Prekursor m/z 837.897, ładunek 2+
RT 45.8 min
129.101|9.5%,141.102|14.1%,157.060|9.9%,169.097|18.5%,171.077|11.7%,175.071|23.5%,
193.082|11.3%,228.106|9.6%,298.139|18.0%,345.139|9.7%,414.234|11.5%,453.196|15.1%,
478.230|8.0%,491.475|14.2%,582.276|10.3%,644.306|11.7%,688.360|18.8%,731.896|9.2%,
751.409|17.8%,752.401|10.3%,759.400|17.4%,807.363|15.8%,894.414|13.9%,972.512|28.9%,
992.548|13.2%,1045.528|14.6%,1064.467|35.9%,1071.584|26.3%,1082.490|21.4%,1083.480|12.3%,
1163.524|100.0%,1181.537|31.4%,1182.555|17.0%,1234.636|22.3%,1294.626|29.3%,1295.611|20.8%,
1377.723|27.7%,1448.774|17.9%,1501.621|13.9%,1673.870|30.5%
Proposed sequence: TELYHYSTSVITSSS - very strong
Mods: none | Molecular formula: C73H111N17O28 | Calculated monoisotopic mass: 1673.7784 Da | Share of listed intensity explained: 39% | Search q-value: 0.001 | Protein's organism: Homo sapiens | Measured neutral mass: 1673.779 Da
Interpreted peaks: 175.071 -> y2-H2O, 193.082 -> y2, 582.276 -> b10-H2O^2+, 644.306 -> b5, 807.363 -> b6, 894.414 -> b7, 1064.467 -> b9-H2O, 1082.490 -> b9, 1163.524 -> b10-H2O, 1181.537 -> b10, 1294.626 -> b11

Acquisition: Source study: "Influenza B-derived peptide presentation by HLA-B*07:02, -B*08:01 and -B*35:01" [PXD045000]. This sample is of Homo sapiens origin. Sample conditions: strain: C1R.B*07:02; material: B-lymphoblastoid cells; genotype: transfected with HLA-B*07:02; treatment: uninfected; extract: HLA class I peptides immunopurified with W6/32 antibody; fraction: pool 6. Was there a digestion step? No, the peptides were measured without protease treatment. The instrument in this experiment was Q Exactive.